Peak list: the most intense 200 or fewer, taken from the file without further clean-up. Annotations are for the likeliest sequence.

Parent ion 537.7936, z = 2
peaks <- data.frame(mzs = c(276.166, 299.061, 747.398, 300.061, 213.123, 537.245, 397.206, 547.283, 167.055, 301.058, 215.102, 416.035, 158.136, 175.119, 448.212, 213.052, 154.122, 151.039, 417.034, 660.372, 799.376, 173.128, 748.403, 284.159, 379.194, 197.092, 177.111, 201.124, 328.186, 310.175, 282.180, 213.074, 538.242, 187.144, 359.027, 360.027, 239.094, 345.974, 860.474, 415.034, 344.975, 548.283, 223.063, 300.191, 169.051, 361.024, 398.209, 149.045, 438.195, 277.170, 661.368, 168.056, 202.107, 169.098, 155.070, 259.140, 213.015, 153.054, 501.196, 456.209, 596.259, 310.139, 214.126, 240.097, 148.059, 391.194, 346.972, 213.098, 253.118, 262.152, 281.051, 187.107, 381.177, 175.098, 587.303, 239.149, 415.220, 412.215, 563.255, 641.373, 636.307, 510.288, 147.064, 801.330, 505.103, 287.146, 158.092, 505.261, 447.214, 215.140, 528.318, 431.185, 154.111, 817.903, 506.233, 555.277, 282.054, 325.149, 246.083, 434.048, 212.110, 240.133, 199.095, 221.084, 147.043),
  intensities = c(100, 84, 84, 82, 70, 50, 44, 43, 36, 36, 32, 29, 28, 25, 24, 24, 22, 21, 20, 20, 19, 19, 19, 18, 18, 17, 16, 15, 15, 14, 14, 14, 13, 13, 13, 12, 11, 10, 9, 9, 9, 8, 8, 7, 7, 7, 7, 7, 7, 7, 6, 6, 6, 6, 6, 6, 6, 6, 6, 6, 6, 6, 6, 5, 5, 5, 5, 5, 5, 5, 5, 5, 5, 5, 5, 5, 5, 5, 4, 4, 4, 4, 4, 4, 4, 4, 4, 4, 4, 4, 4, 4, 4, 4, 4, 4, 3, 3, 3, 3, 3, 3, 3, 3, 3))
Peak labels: 175.119 [y1 +R]; 276.166 [y2 +T]; 391.194 [y3 +D]; 448.212 [y4 +G]; 547.283 [y5 +V]; 660.372 [y6 +I]; 747.398 [y7 +S]; 860.474 [y8 +L]; 215.102 [b2 +(+42.01)-AT]; 328.186 [b3 +L]; 415.220 [b4 +S]; 158.092 [y1-NH3]; 259.140 [y2-NH3]; 431.185 [y4-NH3]; 197.092 [b2-H2O]; 310.175 [b3-H2O]; 397.206 [b4-H2O]; 510.288 [b5-H2O]; 187.107 [a2]; 300.191 [a3]; 277.170 [y2 13C]; 398.209 [b4-H2O 13C]; 548.283 [y5 13C]; 748.403 [y7 13C]
Putative IDs:
#1 (+42.01)-ATLSIVGDTR | 99%
Modified residues: acetylation on the N-terminus | Precursor error: +0.9 ppm | Matched intensity: 34% | Cleavages seen: 8 of 9 | Protein: Uncharacterized protein (CHLRE_08g368100v5, A0A2K3DH12) | Residues: 2-11 | Organism: Chlamydomonas reinhardtii | Measured neutral mass: 1073.573 Da | Residues the ladder does not order: A1-T2

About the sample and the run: The sample analysed here came from Chlamydomonas reinhardtii. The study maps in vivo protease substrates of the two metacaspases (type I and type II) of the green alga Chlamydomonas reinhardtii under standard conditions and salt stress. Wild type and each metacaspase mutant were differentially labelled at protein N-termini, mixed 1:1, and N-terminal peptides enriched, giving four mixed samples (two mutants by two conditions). The sample: material: cells; extract: N-terminal peptides enriched by strong cation exchange; mix: wild type (light label) and metacaspase mutant (heavy label). Digestion was done with trypsin. Fragment spectra were generated by HCD and measured on Q Exactive HF.